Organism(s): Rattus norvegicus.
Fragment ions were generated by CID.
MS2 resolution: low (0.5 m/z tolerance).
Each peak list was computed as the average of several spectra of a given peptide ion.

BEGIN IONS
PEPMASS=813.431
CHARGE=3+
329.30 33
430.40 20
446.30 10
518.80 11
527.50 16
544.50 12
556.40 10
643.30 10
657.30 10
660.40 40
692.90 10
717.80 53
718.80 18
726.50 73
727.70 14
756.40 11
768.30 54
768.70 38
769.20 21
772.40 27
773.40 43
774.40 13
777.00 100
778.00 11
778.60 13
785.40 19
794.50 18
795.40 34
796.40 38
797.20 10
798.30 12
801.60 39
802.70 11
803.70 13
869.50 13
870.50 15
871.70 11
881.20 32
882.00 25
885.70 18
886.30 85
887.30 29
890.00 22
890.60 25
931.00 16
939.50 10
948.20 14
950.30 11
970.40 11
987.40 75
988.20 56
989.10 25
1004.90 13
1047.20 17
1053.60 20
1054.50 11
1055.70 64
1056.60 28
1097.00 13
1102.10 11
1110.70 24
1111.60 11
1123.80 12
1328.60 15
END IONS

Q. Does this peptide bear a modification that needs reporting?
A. Yes. On the peptide: oxidation on M2.

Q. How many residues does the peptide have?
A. 23 residues long.

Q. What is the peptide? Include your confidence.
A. AM[Oxidation]NLDVLLTPMLGPALDLNTPGR 99%

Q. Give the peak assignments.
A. y(3) at 329.30; y(4) at 430.40; y(6) at 657.30; y(7) at 772.40; y(8) at 885.70; y(10)^2+ at 527.50; y(14)^2+ at 726.50; y(15)^2+ at 777.00; y(17)^2+ at 890.00; b(4) at 446.30; b(6) at 660.40; b(7) at 773.40; b(8) at 886.30; b(9) at 987.40; b(12) at 1328.60; b(18)^2+ at 948.20; b(19)^2+ at 1004.90; b(20)^2+ at 1055.70; b(6)-NH3 at 643.30; b(7)-NH3 at 756.40; b(8)-NH3 at 869.50; b(22)-H2O^2+ at 1123.80; y(10) or y(20)^2+ at 1053.60; y(11) or y(21)^2+ at 1110.70; b(7) 13C at 774.40; b(8) 13C at 887.30

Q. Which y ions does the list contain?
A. y3, y4, y6, y7, y8, y10, y14, y15 and y17.

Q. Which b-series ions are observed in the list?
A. b4, b6, b7, b8, b9, b12, b18, b19 and b20.